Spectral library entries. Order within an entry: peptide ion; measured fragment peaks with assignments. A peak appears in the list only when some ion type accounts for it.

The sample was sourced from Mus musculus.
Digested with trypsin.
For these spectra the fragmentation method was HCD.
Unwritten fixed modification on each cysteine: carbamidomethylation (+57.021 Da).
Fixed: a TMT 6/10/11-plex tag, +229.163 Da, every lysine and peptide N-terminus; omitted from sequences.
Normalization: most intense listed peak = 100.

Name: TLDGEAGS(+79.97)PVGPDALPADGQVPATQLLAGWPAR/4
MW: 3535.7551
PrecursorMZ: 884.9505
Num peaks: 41
101.07 18 immonium Q
102.06 11 immonium E
141.10 31 int(PA-CO)
155.08 11 int(GP)
159.09 13 immonium W
169.10 50 int(PA)
175.12 24 y1
186.09 8 int(GQ)
213.09 32 int(PD)
230.11 13 int(TQ)
230.17 34 whole tag
270.11 23 int(GPD)
284.12 69 int(PDA)
326.18 25 y3-NH3
331.22 8 b1
341.15 30 int(GPDA)
343.21 39 y3
398.20 14 int(PATQ)
444.30 9 b2
469.21 41 int(PADGQ)
511.29 11 int(PATQL)
529.29 10 y4
559.33 35 b3
568.28 17 int(PADGQV)
586.31 29 y5
616.35 11 b4
657.35 33 y6
717.40 13 a5
745.40 43 b5
770.43 31 y7
798.43 15 b6-H2O
816.43 40 b6
873.45 10 b7
942.48 62 b8-H3PO4
1039.53 12 b9-H3PO4
1112.62 10 y10
1138.60 28 b10-H3PO4
1183.66 9 y11
1195.62 10 b11-H3PO4
1236.57 10 b10
1280.72 100 y12
Assignment confidence: 99%

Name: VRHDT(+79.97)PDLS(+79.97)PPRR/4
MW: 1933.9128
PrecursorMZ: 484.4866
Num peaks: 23
110.07 48 immonium H
112.09 20 immonium R-NH3
175.12 61 y1
213.09 5 int(PD)
230.17 17 whole tag
243.17 7 b2²⁺
254.16 8 int(PR)
263.17 17 y4²⁺
297.68 13 y5-H3PO4²⁺
303.19 4 b3-NH3²⁺
311.70 5 b3²⁺
354.22 100 y6-H3PO4²⁺
360.70 18 b4-NH3²⁺
369.22 53 b4²⁺
410.74 74 b5-H3PO4²⁺
411.25 28 y3-NH3
411.73 7 y7-H3PO4²⁺
428.27 14 y3
459.26 6 b6-H3PO4²⁺
460.26 31 y8-H3PO4²⁺
468.31 6 b2-NH3
508.30 5 y4-NH3
516.78 65 b7-H3PO4²⁺
Assignment confidence: 99%

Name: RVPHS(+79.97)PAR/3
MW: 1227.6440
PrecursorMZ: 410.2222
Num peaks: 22
110.07 48 immonium H
112.09 24 immonium R-NH3
158.09 15 y1-NH3
175.12 79 y1
193.64 52 b1²⁺
230.17 9 whole tag
275.15 11 y5-H3PO4²⁺
291.70 11 b3²⁺
323.68 15 y6-H3PO4²⁺
326.18 12 y3-NH3
343.21 64 y3
351.72 8 b4-NH3²⁺
360.23 19 b4²⁺
377.56 100 precursor-H3PO4³⁺
386.27 12 b1
394.74 47 b5-H3PO4²⁺
412.23 36 y4-H3PO4
443.27 25 b6-H3PO4²⁺
468.31 54 b2-NH3
478.79 12 b7-H3PO4²⁺
549.29 18 y5-H3PO4
646.34 20 y6-H3PO4
Assignment confidence: 99%

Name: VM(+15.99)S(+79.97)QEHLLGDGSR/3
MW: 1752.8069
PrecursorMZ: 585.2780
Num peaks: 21
102.06 11 immonium E
110.07 100 immonium H
112.09 2 immonium R-NH3
158.09 4 y1-NH3
175.12 15 y1
223.16 2 int(HL-CO)
230.17 32 whole tag
251.15 4 int(HL)
301.24 25 a1
319.17 36 y3
329.24 9 b1
427.73 3 y8²⁺
470.23 8 b6-H3PO4²⁺
491.22 17 y5
604.31 39 y6
632.31 2 b8²⁺
673.36 9 b4-H3PO4
717.39 23 y7
802.40 13 b5-H3PO4
854.45 4 y8
900.37 2 b5
Assignment confidence: 99%